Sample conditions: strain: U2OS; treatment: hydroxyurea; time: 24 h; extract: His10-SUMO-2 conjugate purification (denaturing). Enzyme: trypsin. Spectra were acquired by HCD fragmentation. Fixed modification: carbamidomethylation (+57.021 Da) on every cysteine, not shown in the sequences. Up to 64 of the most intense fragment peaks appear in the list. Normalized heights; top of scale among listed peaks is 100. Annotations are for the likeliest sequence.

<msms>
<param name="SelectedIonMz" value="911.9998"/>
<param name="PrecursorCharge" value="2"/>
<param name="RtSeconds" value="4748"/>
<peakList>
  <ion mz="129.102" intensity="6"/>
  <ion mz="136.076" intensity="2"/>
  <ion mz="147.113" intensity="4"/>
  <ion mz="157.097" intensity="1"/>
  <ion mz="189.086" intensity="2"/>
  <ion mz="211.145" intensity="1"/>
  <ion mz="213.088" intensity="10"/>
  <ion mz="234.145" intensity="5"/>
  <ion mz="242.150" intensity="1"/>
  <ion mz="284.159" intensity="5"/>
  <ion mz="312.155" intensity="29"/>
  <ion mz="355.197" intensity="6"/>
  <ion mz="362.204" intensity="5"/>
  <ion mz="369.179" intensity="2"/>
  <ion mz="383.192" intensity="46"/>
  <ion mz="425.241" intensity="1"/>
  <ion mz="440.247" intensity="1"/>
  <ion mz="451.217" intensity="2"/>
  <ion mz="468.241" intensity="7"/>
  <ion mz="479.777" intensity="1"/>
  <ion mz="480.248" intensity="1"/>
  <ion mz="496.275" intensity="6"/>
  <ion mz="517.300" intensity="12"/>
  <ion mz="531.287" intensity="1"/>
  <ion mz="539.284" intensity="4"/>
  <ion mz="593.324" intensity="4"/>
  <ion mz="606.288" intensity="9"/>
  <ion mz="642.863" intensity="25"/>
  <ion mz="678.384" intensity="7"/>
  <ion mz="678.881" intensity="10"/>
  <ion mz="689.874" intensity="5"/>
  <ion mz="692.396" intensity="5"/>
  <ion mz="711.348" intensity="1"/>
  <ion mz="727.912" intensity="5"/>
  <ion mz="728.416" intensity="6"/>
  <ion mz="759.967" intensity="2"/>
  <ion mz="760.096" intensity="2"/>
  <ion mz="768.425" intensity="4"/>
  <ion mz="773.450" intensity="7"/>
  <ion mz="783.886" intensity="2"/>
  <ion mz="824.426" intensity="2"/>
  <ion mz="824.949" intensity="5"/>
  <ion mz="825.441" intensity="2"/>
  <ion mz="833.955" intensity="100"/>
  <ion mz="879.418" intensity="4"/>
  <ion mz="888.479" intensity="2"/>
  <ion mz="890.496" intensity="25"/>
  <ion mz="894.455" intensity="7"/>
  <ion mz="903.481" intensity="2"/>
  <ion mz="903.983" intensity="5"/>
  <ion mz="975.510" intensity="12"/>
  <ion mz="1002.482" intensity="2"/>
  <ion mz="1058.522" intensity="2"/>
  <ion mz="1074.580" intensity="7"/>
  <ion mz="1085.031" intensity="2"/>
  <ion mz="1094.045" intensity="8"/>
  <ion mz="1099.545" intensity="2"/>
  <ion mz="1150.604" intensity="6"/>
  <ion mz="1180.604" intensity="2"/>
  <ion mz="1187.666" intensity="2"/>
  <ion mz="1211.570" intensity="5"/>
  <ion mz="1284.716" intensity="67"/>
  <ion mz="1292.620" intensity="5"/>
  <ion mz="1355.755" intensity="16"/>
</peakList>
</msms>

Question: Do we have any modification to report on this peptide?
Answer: Yes: carbamylation on the N-terminus.

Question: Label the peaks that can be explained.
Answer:
ion	m/z
y16++	833.955
y12	1284.716
int(PDVA)	383.192
int(PDV)	312.155
y12++	642.863
y13	1355.755
y5	517.300
y9	975.510
y13++ isotope	678.881
int(PD)	213.088
b4	468.241
y13++	678.384
y7	773.450
y10	1074.580
y14++ isotope	728.416
a1	129.102
y16-H2O++	824.949
y14++	727.912
int(PSV)	284.159
y2	234.145
y1	147.113
b5	539.284
b3	369.179
precursor-NH3++	903.481
y16-NH3++	825.441
y8	888.479
y11	1187.666
int(PI)	211.145
int(PDVAP)	480.248
b1	157.097

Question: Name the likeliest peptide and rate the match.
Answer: (+43.01)-IPDVAPIVSDQKPSVSK
Confidence: 99%

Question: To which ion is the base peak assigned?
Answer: m/z 833.955 is labelled y16++, which refers to the last 16 residues (PDVAPIVSDQKPSVSK), charge 2+.

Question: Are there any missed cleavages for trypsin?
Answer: Zero.